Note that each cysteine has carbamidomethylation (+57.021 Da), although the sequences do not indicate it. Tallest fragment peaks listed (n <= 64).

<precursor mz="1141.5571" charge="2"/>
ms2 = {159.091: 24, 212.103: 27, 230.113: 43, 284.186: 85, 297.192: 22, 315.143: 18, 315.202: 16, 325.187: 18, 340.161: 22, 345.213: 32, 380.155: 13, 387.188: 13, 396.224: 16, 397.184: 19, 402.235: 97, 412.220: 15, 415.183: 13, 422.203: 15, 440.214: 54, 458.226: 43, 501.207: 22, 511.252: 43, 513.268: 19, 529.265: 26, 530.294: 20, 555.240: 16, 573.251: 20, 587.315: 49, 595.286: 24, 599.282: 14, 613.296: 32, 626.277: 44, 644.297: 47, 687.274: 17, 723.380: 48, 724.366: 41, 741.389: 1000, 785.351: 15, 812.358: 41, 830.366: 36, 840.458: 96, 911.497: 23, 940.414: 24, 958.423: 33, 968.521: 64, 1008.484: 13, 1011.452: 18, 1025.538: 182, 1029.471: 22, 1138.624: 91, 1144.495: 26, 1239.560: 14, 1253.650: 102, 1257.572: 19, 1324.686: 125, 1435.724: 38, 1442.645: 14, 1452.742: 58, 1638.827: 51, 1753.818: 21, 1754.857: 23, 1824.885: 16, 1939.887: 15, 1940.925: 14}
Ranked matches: {"AGTLDADWQADLGGAVPGGQGPTK": "99%"}
Calculated monoisotopic mass: 2281.0975 Da
Precursor mass error: +0.9 ppm
Matched intensity: 88%
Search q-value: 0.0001
Protein: AsmA family protein (MXAN_0182, Q1DFV8)
Residues: 269-292
Neutral mass: 2281.100 Da
Residues whose order the peaks leave open: A1-T3, L4-D5, P17-G18, P22-K24
Matched peaks: y3 = 345.213; y4 = 402.235; y5 = 530.294; y6 = 587.315; y8 = 741.389; y9 = 840.458; y10 = 911.497; y11 = 968.521; y12 = 1025.538; y12++ = 513.268; y13 = 1138.624; y14 = 1253.650; y15 = 1324.686; y16 = 1452.742; y17 = 1638.827; y19 = 1824.885; b3 = 230.113; b5 = 458.226; b6 = 529.265; b7 = 644.297; b8 = 830.366; b9 = 958.423; b10 = 1029.471; b11 = 1144.495; b12 = 1257.572; b15 = 1442.645; y8-H2O = 723.380; y8-NH3 = 724.366; y16-NH3 = 1435.724; b3-H2O = 212.103; b4-H2O = 325.187; b5-H2O = 440.214; b6-H2O = 511.252; b7-H2O = 626.277; b8-H2O = 812.358; b9-H2O = 940.414; b10-H2O = 1011.452; b12-H2O = 1239.560; int WQ = 315.143; int PGGQ = 340.161; int GTLD = 387.188; int PGGQG = 397.184; int LDAD = 415.183; int ADWQ = 501.207; W immonium = 159.091

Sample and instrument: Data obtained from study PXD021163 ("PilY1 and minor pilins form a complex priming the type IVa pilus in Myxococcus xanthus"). The biological source of the sample is Myxococcus xanthus DK 1622. Sample details: strain: DK1622 derivative. The digest was prepared with trypsin. The instrument in this experiment was Q Exactive.